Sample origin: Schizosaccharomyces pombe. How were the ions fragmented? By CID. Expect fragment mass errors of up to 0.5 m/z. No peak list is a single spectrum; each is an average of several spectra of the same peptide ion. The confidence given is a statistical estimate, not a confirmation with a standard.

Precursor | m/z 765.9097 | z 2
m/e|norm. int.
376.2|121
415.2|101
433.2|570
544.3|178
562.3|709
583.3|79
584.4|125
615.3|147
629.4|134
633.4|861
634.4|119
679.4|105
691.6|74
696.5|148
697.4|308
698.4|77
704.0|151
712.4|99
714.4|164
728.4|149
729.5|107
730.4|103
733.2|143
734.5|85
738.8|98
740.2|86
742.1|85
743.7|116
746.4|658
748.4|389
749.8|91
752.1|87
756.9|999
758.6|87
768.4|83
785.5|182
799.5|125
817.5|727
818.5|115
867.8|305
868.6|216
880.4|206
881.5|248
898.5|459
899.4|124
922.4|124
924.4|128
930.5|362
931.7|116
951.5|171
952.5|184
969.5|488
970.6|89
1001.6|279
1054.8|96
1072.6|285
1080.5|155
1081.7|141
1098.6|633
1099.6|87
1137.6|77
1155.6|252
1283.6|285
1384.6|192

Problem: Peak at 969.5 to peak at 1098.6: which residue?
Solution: The step is 129.1; glutamate (E) has residue mass 129.0 and matches it.

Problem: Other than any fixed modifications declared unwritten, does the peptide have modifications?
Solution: No, none.

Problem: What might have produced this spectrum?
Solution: GNSSLAALALAEGQTK 99%

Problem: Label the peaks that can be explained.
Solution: y3 376.2, y4 433.2, y5 562.3, y6 633.4, y7 746.4, y8 817.5, y9 930.5, y10 1001.6, y11 1072.6, b8 714.4, b9 785.5, b10 898.5, b11 969.5, b12 1098.6, b13 1155.6, b14 1283.6, b15 1384.6, y4-H2O 415.2, y5-H2O 544.3, y6-H2O 615.3, b7-H2O 583.3, b8-NH3 697.4, b9-NH3 768.4, b10-H2O 880.4, b10-NH3 881.5, b11-H2O 951.5, b11-NH3 952.5, b12-H2O 1080.5, b13-H2O 1137.6, b7-NH3 or y12-H2O 2+ 584.4, y7-H2O or y15-H2O 2+ 728.4, precursor-H2O 2+ 756.9, y6 iso1 634.4, b8-NH3 iso1 698.4, y8 iso1 818.5, b10 iso1 899.4, b11 iso1 970.6, b12 iso1 1099.6